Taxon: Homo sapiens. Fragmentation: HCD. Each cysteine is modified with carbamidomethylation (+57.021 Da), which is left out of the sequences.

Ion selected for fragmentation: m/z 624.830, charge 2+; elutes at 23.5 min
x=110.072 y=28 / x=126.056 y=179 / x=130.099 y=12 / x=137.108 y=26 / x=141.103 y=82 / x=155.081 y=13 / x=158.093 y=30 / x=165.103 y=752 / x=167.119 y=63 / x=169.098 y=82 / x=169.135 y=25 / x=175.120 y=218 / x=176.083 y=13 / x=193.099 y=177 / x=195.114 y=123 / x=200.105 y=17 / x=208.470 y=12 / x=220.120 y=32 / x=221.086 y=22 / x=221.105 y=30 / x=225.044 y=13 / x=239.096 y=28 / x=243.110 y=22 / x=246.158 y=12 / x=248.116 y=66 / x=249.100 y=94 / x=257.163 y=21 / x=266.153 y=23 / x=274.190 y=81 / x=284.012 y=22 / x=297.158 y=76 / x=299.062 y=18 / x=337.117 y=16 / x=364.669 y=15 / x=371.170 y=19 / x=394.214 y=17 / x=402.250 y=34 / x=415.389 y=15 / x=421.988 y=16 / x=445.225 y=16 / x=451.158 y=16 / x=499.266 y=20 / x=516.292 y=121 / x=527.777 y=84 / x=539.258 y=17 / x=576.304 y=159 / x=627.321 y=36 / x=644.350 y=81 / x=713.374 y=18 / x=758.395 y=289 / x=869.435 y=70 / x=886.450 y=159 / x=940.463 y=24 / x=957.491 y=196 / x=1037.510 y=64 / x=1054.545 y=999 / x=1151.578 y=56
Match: PPPAQNQNQVR
Confidence: 0.99
Formula: C52H85N19O17 | Monoisotopic mass: 1247.6371 Da | From protein: Zyxin (ZYX, Q15942) | Protein positions: 333-343 | Taxon: Homo sapiens | Precursor neutral mass: 1247.645 Da | Order taken from the database: none
Fragment assignments: 175.120 = y1; 274.190 = y2; 402.250 = y3; 516.292 = y4; 644.350 = y5; 758.395 = y6; 886.450 = y7; 957.491 = y8; 1054.545 = y9; 527.777 = y9++; 576.304 = y10++; 195.114 = b2; 158.093 = y1-NH3; 257.163 = y2-NH3; 499.266 = y4-NH3; 627.321 = y5-NH3; 869.435 = y7-NH3; 940.463 = y8-NH3; 1037.510 = y9-NH3; 167.119 = a2; 141.103 = internal PA-CO; 169.098 = internal PA; 200.105 = internal AQ; 243.110 = internal QN; 266.153 = internal PPA; 297.158 = internal PAQ; 371.170 = internal QNQ; 394.214 = internal PPAQ; 539.258 = internal PAQNQ